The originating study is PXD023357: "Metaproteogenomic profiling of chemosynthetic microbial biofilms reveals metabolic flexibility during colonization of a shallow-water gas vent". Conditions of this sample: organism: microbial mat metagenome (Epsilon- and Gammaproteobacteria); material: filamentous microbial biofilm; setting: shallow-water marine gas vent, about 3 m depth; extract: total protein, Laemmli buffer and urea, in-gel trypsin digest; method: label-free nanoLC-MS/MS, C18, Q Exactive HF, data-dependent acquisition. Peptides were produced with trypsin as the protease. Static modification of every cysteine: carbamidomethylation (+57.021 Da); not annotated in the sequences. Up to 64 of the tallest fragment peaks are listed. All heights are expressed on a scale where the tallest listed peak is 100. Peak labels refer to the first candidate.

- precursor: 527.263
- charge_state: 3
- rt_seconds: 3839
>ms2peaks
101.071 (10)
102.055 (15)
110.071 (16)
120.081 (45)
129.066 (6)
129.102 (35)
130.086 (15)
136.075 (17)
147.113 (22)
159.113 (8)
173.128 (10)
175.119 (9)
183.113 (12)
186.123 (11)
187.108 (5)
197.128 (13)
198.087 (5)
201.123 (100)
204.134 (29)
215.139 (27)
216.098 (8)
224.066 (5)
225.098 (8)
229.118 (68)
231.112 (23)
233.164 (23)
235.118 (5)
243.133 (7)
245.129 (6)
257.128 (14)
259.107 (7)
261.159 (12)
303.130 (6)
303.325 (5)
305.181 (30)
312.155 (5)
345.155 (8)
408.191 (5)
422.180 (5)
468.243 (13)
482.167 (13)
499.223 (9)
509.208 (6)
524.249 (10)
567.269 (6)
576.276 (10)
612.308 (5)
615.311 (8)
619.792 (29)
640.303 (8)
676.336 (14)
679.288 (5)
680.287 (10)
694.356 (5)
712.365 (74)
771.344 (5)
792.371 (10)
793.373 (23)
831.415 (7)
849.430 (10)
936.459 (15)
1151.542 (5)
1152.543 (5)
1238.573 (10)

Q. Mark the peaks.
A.
101.07	imm. Q
102.06	imm. E
110.07	imm. H
120.08	imm. F
129.10	y1-H2O
130.09	y1-NH3
136.08	imm. Y
147.11	y1
186.12	y2-H2O
187.11	y2-NH3
198.09	int SQ-H2O
201.12	a2
204.13	y2
215.14	int EI-CO
216.10	int SQ
225.10	int SH
229.12	b2
235.12	int HP
243.13	int EI
245.13	int PF
303.13	int SSQ
305.18	y3
408.19	int PFY
468.24	y4
524.25	y9-NH3++
567.27	y10-H2O++
576.28	y10++
615.31	y5
619.79	y11++
676.34	y12++
694.36	y6-H2O
712.37	y6
831.42	y7-H2O
849.43	y7
936.46	y8
1151.54	y10
1152.54	y10 M+1
1238.57	y11

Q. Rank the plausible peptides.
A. VEISSQSHPFYTGK (prob. 0.99)

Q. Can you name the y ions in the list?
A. y1, y2, y3, y4, y5, y6, y7, y8, y10, y11 and y12.